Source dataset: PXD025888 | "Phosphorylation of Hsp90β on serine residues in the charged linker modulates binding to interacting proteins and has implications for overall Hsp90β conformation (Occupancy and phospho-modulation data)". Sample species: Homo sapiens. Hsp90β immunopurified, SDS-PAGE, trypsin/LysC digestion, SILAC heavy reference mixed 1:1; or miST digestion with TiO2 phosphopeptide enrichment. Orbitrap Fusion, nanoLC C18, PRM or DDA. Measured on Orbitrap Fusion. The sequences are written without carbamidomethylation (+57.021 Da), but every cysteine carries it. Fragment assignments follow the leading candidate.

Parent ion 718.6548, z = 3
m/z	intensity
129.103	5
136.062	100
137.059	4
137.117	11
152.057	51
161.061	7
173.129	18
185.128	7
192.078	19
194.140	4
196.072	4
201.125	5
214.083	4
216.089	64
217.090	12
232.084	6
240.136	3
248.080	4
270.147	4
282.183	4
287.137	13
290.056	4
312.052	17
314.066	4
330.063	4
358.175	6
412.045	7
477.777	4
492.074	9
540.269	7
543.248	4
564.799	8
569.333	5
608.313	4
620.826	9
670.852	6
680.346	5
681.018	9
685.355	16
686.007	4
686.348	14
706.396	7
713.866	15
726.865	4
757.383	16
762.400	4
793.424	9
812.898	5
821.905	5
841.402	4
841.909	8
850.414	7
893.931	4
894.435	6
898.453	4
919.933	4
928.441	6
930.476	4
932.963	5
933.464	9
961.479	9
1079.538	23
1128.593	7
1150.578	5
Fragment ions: {"173.129": "a2", "757.383": "y15++", "685.355": "y13++", "713.866": "y14++", "793.424": "y7", "564.799": "y10++", "841.909": "y17-NH3++", "1128.593": "y10", "850.414": "y17++", "185.128": "y1", "706.396": "y6", "894.435": "y18++ isotope", "928.441": "y19-H3PO4++", "201.125": "b2", "812.898": "y16-H2O++", "569.333": "y5", "821.905": "y16++", "930.476": "y8", "270.147": "b3-H3PO4", "686.007": "prec-H3PO4+++", "893.931": "y18++", "282.183": "y2", "608.313": "y11++", "543.248": "b6-H3PO4"}
Best hit: SLS[+79.9663]SGESGPGSPTHSHSLSPR[+10.0083]
Confidence: more likely than not
Alternatives: S[+79.9663]LSSGESGPGSPTHSHSLSPR[+10.0083] [less likely]; SLSS[+79.9663]GESGPGSPTHSHSLSPR[+10.0083] [less likely]
Protein: Microtubule-associated serine/threonine-protein kinase 2 (MAST2, Q6P0Q8) | Protein positions: 1254-1274 | Protein's organism: Homo sapiens